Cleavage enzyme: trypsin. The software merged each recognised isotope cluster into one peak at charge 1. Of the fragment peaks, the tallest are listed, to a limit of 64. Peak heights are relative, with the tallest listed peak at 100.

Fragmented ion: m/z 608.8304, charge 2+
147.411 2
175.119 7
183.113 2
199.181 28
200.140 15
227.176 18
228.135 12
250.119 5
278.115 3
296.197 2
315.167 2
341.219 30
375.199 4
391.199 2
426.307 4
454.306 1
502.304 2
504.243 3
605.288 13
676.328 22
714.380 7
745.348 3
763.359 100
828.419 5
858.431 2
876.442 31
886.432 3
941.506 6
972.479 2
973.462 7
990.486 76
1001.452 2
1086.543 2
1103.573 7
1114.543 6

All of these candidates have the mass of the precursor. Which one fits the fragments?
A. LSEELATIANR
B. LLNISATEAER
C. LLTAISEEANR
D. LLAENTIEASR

B, which is LLNISATEAER.

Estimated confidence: confident, 99%
Peak annotations:
- y1, 175.119
- y3, 375.199
- y4, 504.243
- y5, 605.288
- y6, 676.328
- y7, 763.359
- y8, 876.442
- y9, 990.486
- y10, 1103.573
- b2, 227.176
- b3, 341.219
- b4, 454.306
- y7-H2O, 745.348
- y8-H2O, 858.431
- y9-H2O, 972.479
- y9-NH3, 973.462
- y10-NH3, 1086.543
- a2, 199.181
- a4, 426.307
- internal-LN-CO, 200.140
- internal-LN, 228.135
- internal-NIS, 315.167